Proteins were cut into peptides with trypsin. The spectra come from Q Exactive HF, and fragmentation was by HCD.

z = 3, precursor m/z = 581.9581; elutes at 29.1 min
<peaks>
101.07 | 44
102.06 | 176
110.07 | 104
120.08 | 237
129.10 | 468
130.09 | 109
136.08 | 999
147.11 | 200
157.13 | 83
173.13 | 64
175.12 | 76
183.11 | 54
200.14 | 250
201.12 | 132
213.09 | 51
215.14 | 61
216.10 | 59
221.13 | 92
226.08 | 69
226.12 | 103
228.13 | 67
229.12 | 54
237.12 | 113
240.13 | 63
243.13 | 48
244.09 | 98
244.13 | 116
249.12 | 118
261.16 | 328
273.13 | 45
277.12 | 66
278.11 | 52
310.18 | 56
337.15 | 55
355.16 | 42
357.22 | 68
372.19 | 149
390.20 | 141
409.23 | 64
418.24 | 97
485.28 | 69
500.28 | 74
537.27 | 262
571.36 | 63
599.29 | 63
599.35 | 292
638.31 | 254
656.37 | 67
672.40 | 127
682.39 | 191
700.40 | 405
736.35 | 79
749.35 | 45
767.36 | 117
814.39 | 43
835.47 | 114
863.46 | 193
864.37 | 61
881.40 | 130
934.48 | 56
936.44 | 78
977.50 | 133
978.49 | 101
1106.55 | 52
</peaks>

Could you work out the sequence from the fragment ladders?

Precursor neutral mass is 1742.852 Da (m/z 581.9581, charge state 3+).

y series, C-terminal residue first, counted from water plus a proton (19.018):
y1 147.11: +128.09 = K
y2 261.16: +114.05 = N
y3 390.20: +129.04 = E
y4 537.27: +147.07 = F
y5 638.31: +101.04 = T
y6 767.36: +129.05 = E
y7 881.40: +114.04 = N
What is left from the last y ion to MH+: 862.46 = a gap of unknown composition

With a proton (1.007) as the starting point, the b ladder from the N-terminus reads:
b2 201.12: +200.11 = a gap consistent with L/I + S, or T + V
b3 357.22: +156.10 = R
b5 599.35: +242.13 = a gap consistent with E + L/I, or K + N
b6 700.40: +101.05 = T
b7 863.46: +163.06 = Y
b8 977.50: +114.04 = N
b9 1106.55: +129.05 = E

Combined: <gap 200.11>R<gap 242.13>TYNETFENK. These steps give only the mass of each gap.

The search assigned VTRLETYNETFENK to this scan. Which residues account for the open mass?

200.11 Da is VT, whose residues add up to 200.116.
242.13 Da is LE, whose residues add up to 242.127.
Peptide mass: 1742.848 Da (calculated).

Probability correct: 0.99
Fragment assignments: 136.08 is imm. Y, 129.10 is y1-H2O, 700.40 is b6, 261.16 is y2, 599.35 is b5, 537.27 is y4, 638.31 is y5, 120.08 is imm. F, 147.11 is y1, 863.46 is b7, 682.39 is b6-H2O, 102.06 is imm. E, 372.19 is y3-H2O, 390.20 is y3, 977.50 is b8, 201.12 is b2, 881.40 is y7, 672.40 is a6, 249.12 is TF internal, 767.36 is y6, 244.13 is y2-NH3, 835.47 is a7, 130.09 is y1-NH3, 244.09 is NE internal, 221.13 is TF-CO internal, 500.28 is TRLE internal, 226.08 is NE-H2O internal, 357.22 is b3, 277.12 is FE internal, 173.13 is a2, 571.36 is a5, 864.37 is y7-NH3, 215.14 is LE-CO internal, 216.10 is NE-CO internal, 183.11 is b2-H2O, 278.11 is YN internal, 1106.55 is b9, 243.13 is LE internal, 749.35 is y6-H2O, 814.39 is y13-NH3²⁺